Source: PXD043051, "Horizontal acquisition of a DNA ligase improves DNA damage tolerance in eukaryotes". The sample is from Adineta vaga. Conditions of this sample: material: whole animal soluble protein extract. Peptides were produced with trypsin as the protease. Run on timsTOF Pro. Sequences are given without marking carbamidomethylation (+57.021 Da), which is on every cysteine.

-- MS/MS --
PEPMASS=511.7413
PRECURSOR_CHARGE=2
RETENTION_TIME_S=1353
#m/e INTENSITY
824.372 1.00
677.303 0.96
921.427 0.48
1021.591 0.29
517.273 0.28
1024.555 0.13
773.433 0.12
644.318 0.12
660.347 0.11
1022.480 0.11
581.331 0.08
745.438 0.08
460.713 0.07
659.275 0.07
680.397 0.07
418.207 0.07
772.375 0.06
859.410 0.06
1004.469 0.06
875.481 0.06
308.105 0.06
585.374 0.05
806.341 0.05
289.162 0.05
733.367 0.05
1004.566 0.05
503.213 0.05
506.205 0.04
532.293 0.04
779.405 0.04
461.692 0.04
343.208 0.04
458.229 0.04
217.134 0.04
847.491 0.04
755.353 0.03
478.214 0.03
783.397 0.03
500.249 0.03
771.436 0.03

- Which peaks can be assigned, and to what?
  289.162	y2
308.105	int FC
418.207	y3
478.214	a4
500.249	y4-NH3
506.205	b4
517.273	y4
677.303	y5
824.372	y6
921.427	y7
1022.480	precursor

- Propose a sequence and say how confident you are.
  * TPFCVENR (0.99)

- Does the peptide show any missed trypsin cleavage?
  Zero.

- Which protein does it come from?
  Nuclear protein localization 4-like protein (EDS130_LOCUS12625, A0A814DK60, Adineta ricciae), residues 526 to 533; number of other genes with the same peptide: 6.

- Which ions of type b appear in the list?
  b4.

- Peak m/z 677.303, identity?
  The ion y5 accounts for m/z 677.303: the last 5 residues (CVENR), charge 1+.